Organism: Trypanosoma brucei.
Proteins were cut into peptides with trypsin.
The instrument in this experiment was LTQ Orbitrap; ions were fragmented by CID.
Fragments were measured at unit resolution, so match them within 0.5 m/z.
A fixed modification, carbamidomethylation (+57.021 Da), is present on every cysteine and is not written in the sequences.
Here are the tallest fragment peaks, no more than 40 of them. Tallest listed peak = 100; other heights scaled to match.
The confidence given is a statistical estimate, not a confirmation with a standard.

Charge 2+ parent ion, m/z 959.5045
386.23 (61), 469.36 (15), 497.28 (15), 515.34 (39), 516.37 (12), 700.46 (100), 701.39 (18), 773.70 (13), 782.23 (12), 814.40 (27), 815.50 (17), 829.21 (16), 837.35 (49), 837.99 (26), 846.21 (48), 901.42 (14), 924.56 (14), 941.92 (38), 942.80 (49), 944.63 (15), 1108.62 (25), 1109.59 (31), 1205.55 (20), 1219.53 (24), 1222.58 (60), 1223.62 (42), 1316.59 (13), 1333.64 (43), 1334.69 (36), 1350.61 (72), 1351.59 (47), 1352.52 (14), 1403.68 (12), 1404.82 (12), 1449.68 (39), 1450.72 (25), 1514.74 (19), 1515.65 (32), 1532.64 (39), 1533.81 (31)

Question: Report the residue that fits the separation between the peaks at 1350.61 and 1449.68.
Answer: Observed 99.07, residue mass 99.07, matched to valine (V).

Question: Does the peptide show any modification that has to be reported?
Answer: The answer is no.

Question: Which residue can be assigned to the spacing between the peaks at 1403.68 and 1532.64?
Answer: The step is 128.96; glutamate (E) has residue mass 129.04 and matches it.

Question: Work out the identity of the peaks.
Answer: 386.23 -> y3+; 515.34 -> y4+; 700.46 -> y6+; 814.40 -> y7+; 1108.62 -> y9+; 1222.58 -> y10+; 1350.61 -> y11+; 1449.68 -> y12+; 782.23 -> y13++; 846.21 -> y14++; 469.36 -> b4+; 1403.68 -> b12+; 1532.64 -> b13+; 497.28 -> y4-H2O+; 1205.55 -> y10-NH3+; 1333.64 -> y11-NH3+; 1514.74 -> b13-H2O+; 516.37 -> y4+ iso1; 701.39 -> y6+ iso1; 815.50 -> y7+ iso1; 1223.62 -> y10+ iso1; 1334.69 -> y11-NH3+ iso1; 1351.59 -> y11+ iso1; 1404.82 -> b12+ iso1; 1450.72 -> y12+ iso1; 1533.81 -> b13+ iso1

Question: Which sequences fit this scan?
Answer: VQQLVQNFFNGKEPNR [almost certain, 99%]

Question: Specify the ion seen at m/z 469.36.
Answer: That peak, m/z 469.36, is b4+: the first 4 residues (VQQL), charge 1+.

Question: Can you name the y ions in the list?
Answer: y3, y4, y6, y7, y9, y10, y11, y12, y13 and y14.

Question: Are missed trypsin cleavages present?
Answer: 1, on the C-terminal side of K12.

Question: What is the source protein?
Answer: Heat shock 70 kDa protein, putative (Tb07.29K4.620, Q57VR7), residues 346 to 361.